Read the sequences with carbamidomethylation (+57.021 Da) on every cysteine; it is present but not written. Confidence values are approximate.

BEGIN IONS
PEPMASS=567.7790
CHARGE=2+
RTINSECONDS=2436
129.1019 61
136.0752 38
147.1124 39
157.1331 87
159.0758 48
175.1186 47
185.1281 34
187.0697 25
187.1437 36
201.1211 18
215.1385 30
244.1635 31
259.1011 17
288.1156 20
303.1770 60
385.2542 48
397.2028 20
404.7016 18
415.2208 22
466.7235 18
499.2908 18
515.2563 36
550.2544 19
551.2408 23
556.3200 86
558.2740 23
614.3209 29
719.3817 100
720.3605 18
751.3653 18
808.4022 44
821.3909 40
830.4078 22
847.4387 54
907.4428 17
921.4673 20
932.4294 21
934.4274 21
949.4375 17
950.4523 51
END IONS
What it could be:
1. TGEQYGNPIR: firm, 99%
Elemental formula: C48H75N15O17; Calculated mass: 1133.5465 Da; Error: -2.7 ppm; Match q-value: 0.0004; Measured neutral mass: 1133.543 Da; Specificity: one end was not made by the enzyme
Peaks accounted for:
- imm(Y), 136.0752
- b2, 159.0758
- y1, 175.1186
- b3, 288.1156
- y3, 385.2542
- y4, 499.2908
- y5, 556.3200
- y6, 719.3817
- y7-17, 830.4078
- y7, 847.4387

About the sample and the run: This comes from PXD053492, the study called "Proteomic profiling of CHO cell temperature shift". The material is from Cricetulus griseus. Sample details: strain: CHO-K1 (monoclonal antibody producing); material: cells; medium: SFM-II; treatment: 37 °C (no shift). Peptides were produced with trypsin as the protease. Note that the data were acquired on Orbitrap Eclipse with HCD fragmentation.